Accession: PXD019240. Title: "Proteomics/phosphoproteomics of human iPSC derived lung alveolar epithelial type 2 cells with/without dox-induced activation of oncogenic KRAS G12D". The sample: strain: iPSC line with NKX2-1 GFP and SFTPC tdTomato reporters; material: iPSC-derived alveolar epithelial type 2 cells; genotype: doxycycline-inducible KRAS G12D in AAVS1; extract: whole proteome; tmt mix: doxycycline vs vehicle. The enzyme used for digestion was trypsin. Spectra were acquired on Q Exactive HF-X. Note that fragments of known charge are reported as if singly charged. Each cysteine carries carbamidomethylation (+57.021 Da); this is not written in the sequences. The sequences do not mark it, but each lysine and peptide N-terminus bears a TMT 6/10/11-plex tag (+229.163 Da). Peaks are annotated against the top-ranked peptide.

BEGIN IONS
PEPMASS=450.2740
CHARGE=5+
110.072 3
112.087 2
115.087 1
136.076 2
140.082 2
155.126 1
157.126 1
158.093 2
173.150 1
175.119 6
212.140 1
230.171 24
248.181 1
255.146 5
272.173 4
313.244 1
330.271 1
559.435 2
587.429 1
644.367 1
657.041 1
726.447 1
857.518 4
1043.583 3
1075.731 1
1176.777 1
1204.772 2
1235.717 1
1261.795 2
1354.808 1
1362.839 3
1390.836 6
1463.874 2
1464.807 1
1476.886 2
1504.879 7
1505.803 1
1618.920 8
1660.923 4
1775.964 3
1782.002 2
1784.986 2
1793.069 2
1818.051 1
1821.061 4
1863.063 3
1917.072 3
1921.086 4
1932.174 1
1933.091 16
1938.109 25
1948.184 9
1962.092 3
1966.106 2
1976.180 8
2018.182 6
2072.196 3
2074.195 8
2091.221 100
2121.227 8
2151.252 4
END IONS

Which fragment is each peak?
intact tag 230.171 | a(9) 1948.184 | b(8) 1618.920 | b(9) 1976.180 | b(7) 1504.879 | y(1) 175.119 | b(6) 1390.836 | y(2)-NH3 255.146 | y(10) 1660.923 | y(2) 272.173 | y(5) 857.518 | a(6) 1362.839 | y(7) 1043.583 | a(1) 559.435 | b(4) 1204.772 | b(5) 1261.795 | imm(R-NH3) 112.087 | a(7) 1476.886 | y(1)-NH3 158.093 | b(1) 587.429 | a(4) 1176.777 | b(3) 1075.731 | y(4)-NH3 726.447

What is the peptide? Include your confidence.
KMKEGENNKPR
Chance of being right: 99%
Lower-ranked matches: none

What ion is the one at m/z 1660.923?
m/z: 1660.923 | Ion: y(10) | Description: the last 10 residues (MKEGENNKPR), charge 1+

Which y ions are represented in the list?
y1, y2, y5, y7 and y10.

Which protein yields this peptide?
Chromobox protein homolog 5 (CBX5, P45973), residues 72 to 82.

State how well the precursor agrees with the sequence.
The theoretical m/z is 450.2741, which gives an error of -0.2 ppm.